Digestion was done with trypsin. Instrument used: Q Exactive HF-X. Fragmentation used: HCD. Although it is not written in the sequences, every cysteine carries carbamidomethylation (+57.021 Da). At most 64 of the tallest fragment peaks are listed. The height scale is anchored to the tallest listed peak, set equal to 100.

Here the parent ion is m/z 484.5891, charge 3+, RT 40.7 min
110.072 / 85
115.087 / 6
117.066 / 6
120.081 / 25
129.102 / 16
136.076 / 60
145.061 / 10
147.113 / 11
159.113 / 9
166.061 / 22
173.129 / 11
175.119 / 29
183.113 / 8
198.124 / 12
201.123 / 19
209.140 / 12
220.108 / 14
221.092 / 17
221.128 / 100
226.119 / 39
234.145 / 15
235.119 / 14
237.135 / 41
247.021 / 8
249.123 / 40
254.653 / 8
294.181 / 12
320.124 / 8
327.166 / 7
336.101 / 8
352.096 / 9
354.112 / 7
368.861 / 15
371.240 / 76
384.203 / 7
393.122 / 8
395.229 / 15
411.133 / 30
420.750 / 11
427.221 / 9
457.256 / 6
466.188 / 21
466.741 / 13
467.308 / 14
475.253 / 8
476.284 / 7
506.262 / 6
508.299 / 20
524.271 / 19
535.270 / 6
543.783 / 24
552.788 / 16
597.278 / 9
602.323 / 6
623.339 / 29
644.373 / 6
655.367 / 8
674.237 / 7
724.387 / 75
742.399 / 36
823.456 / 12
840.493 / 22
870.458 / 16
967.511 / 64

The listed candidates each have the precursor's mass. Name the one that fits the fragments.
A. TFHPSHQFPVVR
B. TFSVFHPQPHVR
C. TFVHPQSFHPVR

Answer: C, TFVHPQSFHPVR. How many b and y ions match? 3 for A, 6 for B and 11 for C.

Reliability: 0.99
Explained peaks: 110.072 (imm H) | 120.081 (imm F) | 175.119 (y1) | 198.124 (int(PQ-CO)) | 209.140 (int(VH-CO)) | 221.128 (a2) | 226.119 (int(PQ)) | 235.119 (int(HP)) | 237.135 (int(VH)) | 249.123 (b2) | 254.653 (y4^2) | 368.861 (y9^3) | 371.240 (y3) | 384.203 (int(FVH)) | 427.221 (y7-NH3^2) | 475.253 (y8-H2O^2) | 508.299 (y4) | 543.783 (y9-H2O^2) | 552.788 (y9^2) | 597.278 (int(PQSFH)) | 602.323 (y10^2) | 655.367 (y5) | 724.387 (y6-H2O) | 742.399 (y6) | 870.458 (y7) | 967.511 (y8)